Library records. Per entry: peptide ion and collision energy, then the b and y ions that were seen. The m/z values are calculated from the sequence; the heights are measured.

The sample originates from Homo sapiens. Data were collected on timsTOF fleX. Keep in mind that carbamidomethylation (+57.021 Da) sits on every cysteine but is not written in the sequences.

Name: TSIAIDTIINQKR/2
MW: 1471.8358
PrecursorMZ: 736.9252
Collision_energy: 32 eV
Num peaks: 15
302.171 45 b3
373.208 69 b4
431.272 76 y3
486.292 76 b5
545.315 77 y4
601.319 70 b6
658.399 85 y5
702.367 51 b7
771.484 48 y6
815.451 38 b8
872.531 100 y7
987.558 83 y8
1100.642 18 y9
1171.679 83 y10
1298.731 30 b12

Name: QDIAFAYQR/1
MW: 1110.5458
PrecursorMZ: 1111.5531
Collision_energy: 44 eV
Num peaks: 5
428.214 85 b4
466.241 100 y3
646.320 62 b6
868.468 68 y7
983.495 70 y8

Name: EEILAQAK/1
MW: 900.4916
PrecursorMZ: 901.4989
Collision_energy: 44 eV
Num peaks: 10
259.092 68 b2
372.177 56 b3
417.246 50 y4
485.261 73 b4
530.330 28 y5
556.298 100 b5
643.414 79 y6
684.356 65 b6
755.393 64 b7
772.456 21 y7

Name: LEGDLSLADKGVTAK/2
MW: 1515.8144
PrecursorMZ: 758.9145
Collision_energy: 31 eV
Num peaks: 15
415.182 46 b4
418.266 100 y4
475.287 64 y5
528.266 36 b5
603.382 98 y6
615.298 50 b6
718.409 51 y7
728.383 39 b7
789.446 75 y8
902.531 56 y9
914.447 41 b9
989.563 51 y10
1102.647 29 y11
1274.695 52 y13
1370.716 7 b14

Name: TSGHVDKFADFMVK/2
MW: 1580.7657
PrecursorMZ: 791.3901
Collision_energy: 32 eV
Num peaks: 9
377.222 15 y3
383.167 28 b4
482.236 11 b5
524.290 100 y4
857.423 43 y7
943.463 48 b9
985.518 72 y8
1058.490 43 b10
1100.544 75 y9

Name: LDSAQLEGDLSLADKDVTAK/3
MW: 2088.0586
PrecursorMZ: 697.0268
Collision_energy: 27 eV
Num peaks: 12
316.150 57 b3
515.246 61 b5
580.830 100 y11++
628.330 95 b6
666.854 100 y13++
731.375 66 y14++
757.373 100 b7
787.917 76 y15++
836.407 50 b16++
851.947 97 y16++
930.981 62 y18++
1047.568 41 y10

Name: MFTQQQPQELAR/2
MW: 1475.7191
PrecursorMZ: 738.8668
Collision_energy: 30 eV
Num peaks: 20
246.156 11 y2
279.116 14 b2
359.240 11 y3
380.164 13 b3
488.283 9 y4
508.222 16 b4
616.341 6 y5
636.281 24 b5
713.394 100 y6
764.340 27 b6
841.453 30 y7
861.392 5 b7
969.511 20 y8
989.451 8 b8
1097.570 6 y9
1118.494 4 b9
1198.617 5 y10
1231.578 3 b10
1302.615 9 b11
1345.686 7 y11